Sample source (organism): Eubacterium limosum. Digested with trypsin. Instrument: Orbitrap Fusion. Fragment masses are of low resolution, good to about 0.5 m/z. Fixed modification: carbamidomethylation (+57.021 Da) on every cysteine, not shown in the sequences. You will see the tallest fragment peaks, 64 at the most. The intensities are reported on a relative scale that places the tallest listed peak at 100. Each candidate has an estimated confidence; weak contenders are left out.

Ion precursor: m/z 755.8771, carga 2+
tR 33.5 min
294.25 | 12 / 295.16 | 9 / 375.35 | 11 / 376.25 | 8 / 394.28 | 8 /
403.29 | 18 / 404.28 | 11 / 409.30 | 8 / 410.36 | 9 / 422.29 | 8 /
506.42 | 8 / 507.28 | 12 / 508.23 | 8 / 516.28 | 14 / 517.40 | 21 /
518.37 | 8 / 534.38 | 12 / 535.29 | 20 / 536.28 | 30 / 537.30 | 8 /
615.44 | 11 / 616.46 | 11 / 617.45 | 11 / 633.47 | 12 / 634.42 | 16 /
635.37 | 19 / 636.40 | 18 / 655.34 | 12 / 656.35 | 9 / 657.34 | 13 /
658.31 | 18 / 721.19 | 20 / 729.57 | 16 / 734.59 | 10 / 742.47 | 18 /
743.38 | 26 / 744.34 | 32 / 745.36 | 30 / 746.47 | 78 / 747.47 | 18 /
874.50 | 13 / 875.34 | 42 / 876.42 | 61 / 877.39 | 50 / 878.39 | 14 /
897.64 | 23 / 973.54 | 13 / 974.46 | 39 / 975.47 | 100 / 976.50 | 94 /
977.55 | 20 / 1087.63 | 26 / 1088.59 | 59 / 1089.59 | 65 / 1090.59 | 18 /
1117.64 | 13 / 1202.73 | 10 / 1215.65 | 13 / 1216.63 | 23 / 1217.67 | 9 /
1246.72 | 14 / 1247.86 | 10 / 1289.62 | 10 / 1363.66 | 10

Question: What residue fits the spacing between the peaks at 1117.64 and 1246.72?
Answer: The gap equals 129.08 and corresponds to glutamate (E), which has a residue mass of 129.04.

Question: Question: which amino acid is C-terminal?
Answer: Lysine (K)

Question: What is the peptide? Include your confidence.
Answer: YTEGYYVVIEFK
Match confidence: 99%
Other possibilities: -

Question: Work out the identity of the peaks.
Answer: 294.25 y2; 394.28 b3; 536.28 y4; 537.30 y4 isotope; 635.37 y5; 734.59 y6; 746.47 prec-H2O++; 876.42 b7; 897.64 y7; 975.47 b8; 1088.59 b9; 1117.64 y9; 1246.72 y10; 1247.86 y10 isotope

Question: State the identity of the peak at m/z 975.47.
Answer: It is b8 at m/z 975.47: the first 8 residues (YTEGYYVV), charge 1+.

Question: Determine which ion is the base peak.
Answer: m/z 975.47 = b8; the first 8 residues (YTEGYYVV), charge 1+.

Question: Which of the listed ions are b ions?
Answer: b3, b7, b8 and b9.

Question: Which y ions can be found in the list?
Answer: y2, y4, y5, y6, y7, y9 and y10.